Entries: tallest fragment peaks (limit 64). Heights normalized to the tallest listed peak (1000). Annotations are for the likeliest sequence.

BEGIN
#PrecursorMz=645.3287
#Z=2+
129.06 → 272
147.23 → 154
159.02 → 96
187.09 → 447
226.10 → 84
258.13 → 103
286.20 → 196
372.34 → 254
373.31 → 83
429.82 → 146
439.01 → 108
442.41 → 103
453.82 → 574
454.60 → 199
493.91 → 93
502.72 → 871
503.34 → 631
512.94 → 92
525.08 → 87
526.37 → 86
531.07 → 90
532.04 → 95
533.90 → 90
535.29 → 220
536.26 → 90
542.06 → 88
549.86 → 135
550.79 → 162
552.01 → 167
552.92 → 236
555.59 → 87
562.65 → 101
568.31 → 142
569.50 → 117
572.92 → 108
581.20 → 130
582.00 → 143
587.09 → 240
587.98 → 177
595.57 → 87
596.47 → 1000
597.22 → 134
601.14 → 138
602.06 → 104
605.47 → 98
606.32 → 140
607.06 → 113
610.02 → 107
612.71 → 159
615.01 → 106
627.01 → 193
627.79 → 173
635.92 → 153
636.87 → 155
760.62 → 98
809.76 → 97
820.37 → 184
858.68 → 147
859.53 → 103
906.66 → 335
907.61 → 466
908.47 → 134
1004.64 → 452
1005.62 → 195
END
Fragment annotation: 147.23 is y1; 187.09 is b2; 258.13 is a3; 286.20 is b3; 372.34 is y3; 373.31 is y3 M+1; 453.82 is y8-H3PO4++; 502.72 is y8++; 535.29 is y4-H2O; 536.26 is y4-H2O M+1; 596.47 is parent-H3PO4++; 906.66 is y8-H3PO4; 907.61 is y7; 908.47 is y7 M+1; 1004.64 is y8
Peptide matches:
  GEVPPKET[Phospho]PKK (0.99)
Theoretical neutral mass: 1288.6428 Da | Bond coverage: 5 of 10 | Protein: MARCKS-related protein (MARCKSL1, P49006) | Organism: Homo sapiens | Observed mass: 1288.643 Da | Residues the ladder does not order: G1-E2, P5-T8, P9-K10

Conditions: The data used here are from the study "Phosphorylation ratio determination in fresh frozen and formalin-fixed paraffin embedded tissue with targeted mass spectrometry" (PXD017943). This sample is of Homo sapiens origin. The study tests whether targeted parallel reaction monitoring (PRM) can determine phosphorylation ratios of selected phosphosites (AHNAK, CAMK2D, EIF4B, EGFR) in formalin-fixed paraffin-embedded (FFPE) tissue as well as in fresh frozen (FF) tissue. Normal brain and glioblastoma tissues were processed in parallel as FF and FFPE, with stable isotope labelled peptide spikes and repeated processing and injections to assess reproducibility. Sample details: material: fresh frozen brain tissue; clinical group: normal brain. Recorded on Orbitrap Fusion Lumos. Expect fragment mass errors of up to 0.5 m/z.